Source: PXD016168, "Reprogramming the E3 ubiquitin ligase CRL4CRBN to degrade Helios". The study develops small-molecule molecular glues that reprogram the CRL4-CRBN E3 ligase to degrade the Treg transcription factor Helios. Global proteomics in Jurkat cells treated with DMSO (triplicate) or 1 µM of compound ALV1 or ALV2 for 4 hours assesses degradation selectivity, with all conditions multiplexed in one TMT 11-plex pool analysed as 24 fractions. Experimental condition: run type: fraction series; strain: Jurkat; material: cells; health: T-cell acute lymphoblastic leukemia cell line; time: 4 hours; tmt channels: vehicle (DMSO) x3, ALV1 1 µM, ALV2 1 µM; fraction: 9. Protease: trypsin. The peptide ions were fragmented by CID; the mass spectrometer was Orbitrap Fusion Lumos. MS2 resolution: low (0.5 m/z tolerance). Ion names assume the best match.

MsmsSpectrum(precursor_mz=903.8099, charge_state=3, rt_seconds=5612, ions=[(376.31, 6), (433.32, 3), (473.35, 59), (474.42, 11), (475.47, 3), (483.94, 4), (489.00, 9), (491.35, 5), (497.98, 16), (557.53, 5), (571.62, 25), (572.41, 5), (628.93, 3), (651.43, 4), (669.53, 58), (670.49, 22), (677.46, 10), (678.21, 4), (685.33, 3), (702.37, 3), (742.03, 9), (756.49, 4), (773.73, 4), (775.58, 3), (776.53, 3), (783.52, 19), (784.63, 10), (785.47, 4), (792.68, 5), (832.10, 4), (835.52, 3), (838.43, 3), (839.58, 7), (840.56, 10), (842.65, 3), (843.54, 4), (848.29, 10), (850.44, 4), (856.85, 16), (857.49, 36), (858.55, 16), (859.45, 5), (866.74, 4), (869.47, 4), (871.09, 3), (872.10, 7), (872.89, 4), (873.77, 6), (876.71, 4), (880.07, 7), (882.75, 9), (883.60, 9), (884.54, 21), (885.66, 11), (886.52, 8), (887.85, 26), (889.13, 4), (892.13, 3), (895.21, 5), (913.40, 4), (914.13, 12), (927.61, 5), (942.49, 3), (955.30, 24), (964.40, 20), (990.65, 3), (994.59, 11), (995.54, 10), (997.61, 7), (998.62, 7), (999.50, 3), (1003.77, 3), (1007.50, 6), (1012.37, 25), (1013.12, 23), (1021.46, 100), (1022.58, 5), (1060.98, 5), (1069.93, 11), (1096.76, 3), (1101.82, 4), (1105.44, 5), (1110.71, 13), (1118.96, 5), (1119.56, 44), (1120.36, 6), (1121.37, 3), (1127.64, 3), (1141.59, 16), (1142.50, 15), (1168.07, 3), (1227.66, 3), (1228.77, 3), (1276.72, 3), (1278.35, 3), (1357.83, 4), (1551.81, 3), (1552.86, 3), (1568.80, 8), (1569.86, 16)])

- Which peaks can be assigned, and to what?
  {"1021.46": "b17^2+", "473.35": "y2", "669.53": "y4", "857.49": "b7", "571.62": "b9^2+", "670.49": "y4 isotope", "884.54": "y6", "964.40": "b16^2+", "783.52": "y5", "856.85": "b14^2+", "1141.59": "b9", "497.98": "b8^2+", "1069.93": "b18^2+", "994.59": "b8", "474.42": "y2 isotope", "885.66": "y6 isotope", "784.63": "y5 isotope", "677.46": "b11^2+", "742.03": "b12^2+", "1568.80": "y12", "997.61": "y7", "491.35": "b3", "756.49": "b6", "651.43": "y4-H2O", "685.33": "b5", "1227.66": "y9"}

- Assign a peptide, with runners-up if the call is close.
  [TMT6plex]-SSSPPATHFPDETEITNPVPK[TMT6plex]
Match confidence: secure, 99%

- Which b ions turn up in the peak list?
  b3, b5, b6, b7, b8, b9, b11, b12, b14, b16, b17 and b18.

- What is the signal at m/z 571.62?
  m/z 571.62: b9^2+, the first 9 residues (SSSPPATHF), charge 2+.

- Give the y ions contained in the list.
  y2, y4, y5, y6, y7, y9 and y12.

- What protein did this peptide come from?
  DNA topoisomerase 2-alpha (TOP2A, P11388), residues 1391 to 1411.